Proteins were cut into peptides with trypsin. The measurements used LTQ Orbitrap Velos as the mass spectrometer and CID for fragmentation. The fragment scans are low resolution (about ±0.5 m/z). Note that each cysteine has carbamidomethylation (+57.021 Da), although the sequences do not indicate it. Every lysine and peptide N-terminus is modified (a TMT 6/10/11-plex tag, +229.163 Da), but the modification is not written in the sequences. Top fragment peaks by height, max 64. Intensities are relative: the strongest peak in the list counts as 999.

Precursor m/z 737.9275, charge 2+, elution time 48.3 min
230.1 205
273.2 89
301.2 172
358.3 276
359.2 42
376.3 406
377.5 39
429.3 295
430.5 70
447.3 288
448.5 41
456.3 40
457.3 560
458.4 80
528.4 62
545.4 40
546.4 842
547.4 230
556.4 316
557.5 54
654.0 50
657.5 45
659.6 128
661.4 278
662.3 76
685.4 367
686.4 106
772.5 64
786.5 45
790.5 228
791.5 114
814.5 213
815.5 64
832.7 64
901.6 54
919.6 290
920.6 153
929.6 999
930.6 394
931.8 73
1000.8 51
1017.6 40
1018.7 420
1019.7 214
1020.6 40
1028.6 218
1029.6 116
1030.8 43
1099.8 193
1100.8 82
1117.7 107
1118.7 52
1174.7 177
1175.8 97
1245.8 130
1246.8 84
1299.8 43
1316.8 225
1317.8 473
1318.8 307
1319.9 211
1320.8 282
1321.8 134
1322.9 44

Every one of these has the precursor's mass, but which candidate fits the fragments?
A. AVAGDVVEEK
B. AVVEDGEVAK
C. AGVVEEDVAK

C

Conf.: near certain
Peak annotations:
y1 +K 376.3
y2 +A 447.3
y3 +V 546.4
y4 +D 661.4
y5 +E 790.5
y6 +E 919.6
y7 +V 1018.7
y8 +V 1117.7
y9 +G 1174.7
b1 +A 301.2
b2 +G 358.3
b3 +V 457.3
b4 +V 556.4
b5 +E 685.4
b6 +E 814.5
b7 +D 929.6
b8 +V 1028.6
y5-H2O 772.5
a1 273.2
a5 657.5
a6 786.5
a3 or y2-H2O 429.3
b9 or y8-H2O 1099.8
y2 13C 448.5
b3 13C 458.4
y3 13C 547.4
b4 13C 557.5
y4 13C 662.3
b5 13C 686.4
y5 13C 791.5
b6 13C 815.5
y6 13C 920.6
b7 13C 930.6
y7 13C 1019.7
b8 13C 1029.6
y8 13C 1118.7
y9 13C 1175.8